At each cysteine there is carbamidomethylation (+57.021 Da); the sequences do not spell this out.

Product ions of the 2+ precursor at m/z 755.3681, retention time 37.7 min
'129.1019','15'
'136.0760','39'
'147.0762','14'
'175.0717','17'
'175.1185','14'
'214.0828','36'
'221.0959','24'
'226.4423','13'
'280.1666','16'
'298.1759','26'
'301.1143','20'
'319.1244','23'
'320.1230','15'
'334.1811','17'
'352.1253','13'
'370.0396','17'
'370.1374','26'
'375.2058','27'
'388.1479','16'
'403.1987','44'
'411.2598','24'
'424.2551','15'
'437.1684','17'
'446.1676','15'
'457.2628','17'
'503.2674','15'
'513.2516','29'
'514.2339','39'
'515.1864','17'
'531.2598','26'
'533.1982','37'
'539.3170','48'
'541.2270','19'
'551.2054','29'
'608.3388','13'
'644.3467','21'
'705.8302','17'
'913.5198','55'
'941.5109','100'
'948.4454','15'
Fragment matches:
y1-H2O: 129.1019
immonium Y: 136.0760
a2: 147.0762
b2: 175.0717
b3-H2O: 214.0828
internal PSL-H2O: 280.1666
internal PSL: 298.1759
b4-H2O: 301.1143
b4: 319.1244
b5-H2O: 388.1479
y3-NH3: 403.1987
internal PSLL: 411.2598
y4-H2O: 513.2516
y4-NH3: 514.2339
y4: 531.2598
b6-H2O: 551.2054
y5: 644.3467
y8: 941.5109
Assignment: SSGSSYPSLLQ[Ammonia-loss]CLK (long shot, 25%); anything else (likely, 75%)
Observed mass: 1508.722 Da

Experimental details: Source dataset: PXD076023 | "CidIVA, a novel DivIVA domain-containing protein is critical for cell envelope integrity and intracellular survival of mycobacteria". Recorded for this sample: organism: Mycobacterium smegmatis; material: cell lysate immunoprecipitate; treatment: anti-FLAG pull-down; time: 12 h growth. Cleaved with trypsin. How were the spectra acquired? On orbitrap, using HCD.